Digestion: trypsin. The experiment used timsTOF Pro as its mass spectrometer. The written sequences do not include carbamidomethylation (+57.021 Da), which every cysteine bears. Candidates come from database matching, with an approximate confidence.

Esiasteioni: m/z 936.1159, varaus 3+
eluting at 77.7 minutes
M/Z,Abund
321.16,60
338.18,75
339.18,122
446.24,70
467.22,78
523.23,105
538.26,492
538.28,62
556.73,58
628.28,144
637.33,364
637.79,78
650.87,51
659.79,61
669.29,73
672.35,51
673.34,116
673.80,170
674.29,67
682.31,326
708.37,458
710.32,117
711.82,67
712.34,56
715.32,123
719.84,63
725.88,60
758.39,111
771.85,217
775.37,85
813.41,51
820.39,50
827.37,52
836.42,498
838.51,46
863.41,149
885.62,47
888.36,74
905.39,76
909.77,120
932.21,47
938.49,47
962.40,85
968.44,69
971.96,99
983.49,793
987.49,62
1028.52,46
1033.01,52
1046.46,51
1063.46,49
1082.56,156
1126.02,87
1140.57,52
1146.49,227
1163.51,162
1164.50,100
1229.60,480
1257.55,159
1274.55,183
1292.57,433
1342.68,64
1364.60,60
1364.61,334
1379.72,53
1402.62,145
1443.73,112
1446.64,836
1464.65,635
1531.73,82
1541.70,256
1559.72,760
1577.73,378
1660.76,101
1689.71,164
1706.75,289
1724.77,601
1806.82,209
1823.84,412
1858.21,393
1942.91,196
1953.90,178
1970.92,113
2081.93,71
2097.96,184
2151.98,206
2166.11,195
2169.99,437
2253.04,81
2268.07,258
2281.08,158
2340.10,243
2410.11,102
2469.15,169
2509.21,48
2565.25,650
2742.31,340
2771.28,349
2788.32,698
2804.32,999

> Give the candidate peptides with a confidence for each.
QQAHYGGYGTTQATIM(ox)VFQAVAEYR
Confidence: 99%
Other candidates: none found

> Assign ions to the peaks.
b(14)-H2O (1446.64) | y(8) (983.49) | b(15)-H2O (1559.72) | b(14) (1464.65) | b(16) (1724.77) | y(7) (836.42) | y(4) (538.26) | y(10) (1229.60) | y(6) (708.37) | b(20) (2169.99) | b(12) (1292.57) | b(17) (1823.84) | b(15) (1577.73) | y(5) (637.33) | b(13)++ (682.31) | b(16)-H2O (1706.75) | b(22) (2340.10) | b(11)-H2O (1146.49) | b(17)-NH3 (1806.82) | b(20)-H2O (2151.98) | a(18) (1942.91) | b(12)-H2O (1274.55) | b(13)-NH3++ (673.80) | b(23) (2469.15) | y(9) (1082.56) | b(5) (628.28) | b(18) (1970.92) | y(12) (1443.73) | b(10)-H2O++ (523.23) | b(11) (1164.50) | b(21)-H2O++ (1126.02) | b(9) (962.40) | y(3) (467.22) | b(8) (905.39) | y(2) (338.18) | b(8)-NH3 (888.36) | b(19)-NH3 (2081.93) | int(VFQA) (446.24) | y(11) (1342.68) | y(2)-NH3 (321.16) | y(12)-CH4SO (1379.72) | y(18)++ (1033.01) | y(14)-NH3++ (813.41) | b(10) (1063.46)